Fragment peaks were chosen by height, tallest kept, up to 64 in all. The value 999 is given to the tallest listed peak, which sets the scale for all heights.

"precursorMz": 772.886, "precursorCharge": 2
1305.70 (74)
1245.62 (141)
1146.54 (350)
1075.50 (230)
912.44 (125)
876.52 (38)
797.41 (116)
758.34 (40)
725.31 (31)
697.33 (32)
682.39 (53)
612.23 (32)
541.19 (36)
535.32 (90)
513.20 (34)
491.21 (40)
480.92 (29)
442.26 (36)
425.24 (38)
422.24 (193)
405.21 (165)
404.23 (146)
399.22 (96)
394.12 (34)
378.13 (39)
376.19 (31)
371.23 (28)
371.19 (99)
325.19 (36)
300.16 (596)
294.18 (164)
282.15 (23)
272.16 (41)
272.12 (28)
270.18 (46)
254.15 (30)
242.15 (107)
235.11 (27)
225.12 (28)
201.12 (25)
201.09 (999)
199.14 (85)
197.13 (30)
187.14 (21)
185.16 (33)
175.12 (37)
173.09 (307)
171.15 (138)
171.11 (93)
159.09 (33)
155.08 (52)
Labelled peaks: [(294.18, "y2 +FK"), (422.24, "y3 +Q"), (535.32, "y4 +I"), (682.39, "y5 +F"), (797.41, "y6 +D"), (912.44, "y7 +D"), (1075.50, "y8 +Y"), (1146.54, "y9 +A"), (1245.62, "y10 +V"), (201.09, "b2 +AE"), (300.16, "b3 +V"), (399.22, "b4 +V"), (404.23, "y3-H2O"), (405.21, "y3-NH3"), (282.15, "b3-H2O"), (173.09, "a2"), (272.16, "a3"), (171.11, "internal-VA"), (171.15, "internal-VV-CO"), (199.14, "internal-VV"), (235.11, "internal-AY"), (242.15, "internal-IQ"), (270.18, "internal-VVA"), (376.19, "internal-DFI"), (378.13, "internal-DDF"), (394.12, "internal-YDD"), (491.21, "internal-DDFI"), (541.19, "internal-YDDF")]
Possible peptides:
- AEVVAYDDFIQFK: almost certain
PTMs: none | Formula: C73H105N15O22 | Calculated mass: 1543.7559 Da | Bonds covered: 10 of 12 | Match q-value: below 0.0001 | Protein match: Ribosome-binding ATPase YchF (ychF, Q9HVC2) | Organism: Pseudomonas aeruginosa | Observed mass: 1543.757 Da

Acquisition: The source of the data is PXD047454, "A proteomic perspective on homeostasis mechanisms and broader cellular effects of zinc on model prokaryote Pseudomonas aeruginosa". Sample organism: Pseudomonas aeruginosa PAO1. Digest: trypsin. The instrument used was Q Exactive.